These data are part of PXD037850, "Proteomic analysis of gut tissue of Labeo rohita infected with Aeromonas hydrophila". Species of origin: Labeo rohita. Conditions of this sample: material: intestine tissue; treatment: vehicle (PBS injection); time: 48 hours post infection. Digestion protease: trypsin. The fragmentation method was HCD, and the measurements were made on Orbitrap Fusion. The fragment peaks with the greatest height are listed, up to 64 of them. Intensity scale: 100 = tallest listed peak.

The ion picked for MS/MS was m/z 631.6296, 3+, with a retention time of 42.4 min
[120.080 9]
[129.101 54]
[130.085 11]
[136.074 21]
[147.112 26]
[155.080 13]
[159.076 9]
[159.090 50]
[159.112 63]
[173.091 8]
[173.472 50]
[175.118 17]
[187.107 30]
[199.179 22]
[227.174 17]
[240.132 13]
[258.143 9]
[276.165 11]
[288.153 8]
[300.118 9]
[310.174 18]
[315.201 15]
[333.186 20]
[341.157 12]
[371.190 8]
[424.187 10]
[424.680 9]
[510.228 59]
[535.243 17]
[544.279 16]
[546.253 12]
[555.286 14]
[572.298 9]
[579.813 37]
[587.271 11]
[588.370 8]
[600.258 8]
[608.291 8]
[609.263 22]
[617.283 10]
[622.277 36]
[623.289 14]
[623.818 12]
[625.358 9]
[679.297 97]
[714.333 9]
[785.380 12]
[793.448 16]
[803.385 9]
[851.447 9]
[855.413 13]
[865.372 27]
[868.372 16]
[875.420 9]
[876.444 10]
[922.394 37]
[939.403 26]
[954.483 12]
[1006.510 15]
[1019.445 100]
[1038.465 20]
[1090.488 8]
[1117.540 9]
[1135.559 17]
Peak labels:
  155.080 internal-PG
  159.076 internal-AS
  159.090 W immonium
  159.112 a2
  175.118 y1
  187.107 b2
  240.132 internal-AAP
  288.153 b3
  333.186 y3
  341.157 internal-PGW
  371.190 b4-H2O
  424.187 y8-H2O++
  424.680 y8-NH3++
  510.228 y10++
  535.243 y5
  622.277 y6
  679.297 y7
  714.333 b7-H2O
  785.380 b8-H2O
  803.385 b8
  865.372 y8
  922.394 y9
  1019.445 y10
  1090.488 y11
Best candidate: SVTTSQQAAPGWGSSDASR (very high, 99%)
Modified residues: none | Formula: C77H121N25O31 | Calculated monoisotopic mass: 1891.8660 Da | Precursor mass error: +0.5 ppm | Matched intensity: 51% | Precursor neutral mass: 1891.867 Da